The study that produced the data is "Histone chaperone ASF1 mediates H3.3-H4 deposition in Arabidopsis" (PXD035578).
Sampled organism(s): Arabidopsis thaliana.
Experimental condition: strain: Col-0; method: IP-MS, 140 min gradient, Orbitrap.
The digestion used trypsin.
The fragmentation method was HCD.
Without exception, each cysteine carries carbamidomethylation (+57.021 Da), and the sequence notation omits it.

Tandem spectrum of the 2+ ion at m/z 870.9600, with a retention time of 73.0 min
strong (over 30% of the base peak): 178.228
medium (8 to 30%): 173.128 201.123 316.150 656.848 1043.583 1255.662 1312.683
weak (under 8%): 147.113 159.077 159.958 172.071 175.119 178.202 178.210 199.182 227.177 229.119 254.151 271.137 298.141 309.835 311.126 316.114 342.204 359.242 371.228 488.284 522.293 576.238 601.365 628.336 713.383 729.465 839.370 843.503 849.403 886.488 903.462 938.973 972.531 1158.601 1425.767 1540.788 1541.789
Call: TVDIGPDAENKIEALR
Confidence: 99%
Other possibilities: none found
Chemical formula: C74H125N21O27
Calculated mass: 1739.9054 Da
Intensity explained: 53%
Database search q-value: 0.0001
Residues whose order the peaks leave open: T1-V2, A14-L15
Assignments: 173.128 a2 | 175.119 y1 | 201.123 b2 | 229.119 int. DI | 298.141 b3-18 | 316.114 int. DAE | 316.150 b3 | 359.242 y3 | 371.228 int. KIE | 488.284 y4 | 522.293 y9^2 | 601.365 y5 | 628.336 y11^2 | 656.848 y12^2 | 713.383 y13^2 | 729.465 y6 | 843.503 y7 | 972.531 y8 | 1043.583 y9 | 1158.601 y10 | 1255.662 y11 | 1312.683 y12 | 1425.767 y13 | 1540.788 y14 | 1541.789 y14+i